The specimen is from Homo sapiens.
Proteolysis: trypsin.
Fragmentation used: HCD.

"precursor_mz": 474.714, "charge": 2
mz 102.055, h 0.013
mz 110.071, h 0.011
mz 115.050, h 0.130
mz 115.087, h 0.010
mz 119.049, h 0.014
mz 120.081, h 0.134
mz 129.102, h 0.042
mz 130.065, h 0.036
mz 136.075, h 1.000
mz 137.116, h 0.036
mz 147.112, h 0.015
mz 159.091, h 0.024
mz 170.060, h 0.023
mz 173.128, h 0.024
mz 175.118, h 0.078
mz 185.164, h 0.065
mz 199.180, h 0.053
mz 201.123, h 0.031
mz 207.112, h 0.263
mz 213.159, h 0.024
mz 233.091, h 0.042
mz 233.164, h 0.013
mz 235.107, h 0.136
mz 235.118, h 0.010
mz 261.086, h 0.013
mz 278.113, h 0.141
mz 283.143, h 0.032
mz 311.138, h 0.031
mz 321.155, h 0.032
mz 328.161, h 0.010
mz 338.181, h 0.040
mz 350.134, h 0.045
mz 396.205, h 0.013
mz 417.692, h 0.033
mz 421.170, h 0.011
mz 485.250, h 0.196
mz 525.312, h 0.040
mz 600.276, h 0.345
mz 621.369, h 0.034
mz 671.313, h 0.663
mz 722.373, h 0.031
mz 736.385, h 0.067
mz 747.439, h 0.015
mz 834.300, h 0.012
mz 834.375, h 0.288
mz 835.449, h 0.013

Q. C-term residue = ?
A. The residue is arginine (R).

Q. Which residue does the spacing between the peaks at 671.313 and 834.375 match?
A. The distance between the peaks is 163.062, which fits the residue mass of tyrosine (Y), 163.063.

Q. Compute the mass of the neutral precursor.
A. Subtract 1.00728 from the m/z and multiply the result by 2: 947.413 Da.

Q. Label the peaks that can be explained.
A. {"175.12": "y1", "338.18": "y2", "485.25": "y3", "600.28": "y4", "671.31": "y5", "834.38": "y6", "417.69": "y6++", "115.05": "b1", "278.11": "b2", "321.16": "a3", "207.11": "internal YA-CO", "235.11": "internal YA", "283.14": "internal FY-CO", "311.14": "internal FY", "350.13": "internal YAD", "120.08": "imm(F)", "136.08": "imm(Y)"}

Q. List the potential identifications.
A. [Carbamyl]-AYADFYR
Match probability: 0.99

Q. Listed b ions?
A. b1 and b2.

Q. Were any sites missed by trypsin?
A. No missed cleavages.

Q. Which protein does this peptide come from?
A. Cytochrome c oxidase subunit 6C (COX6C, P09669), residues 48 to 54.

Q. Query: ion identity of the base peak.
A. Peak m/z 136.075 -> imm(Y): the immonium ion of tyrosine.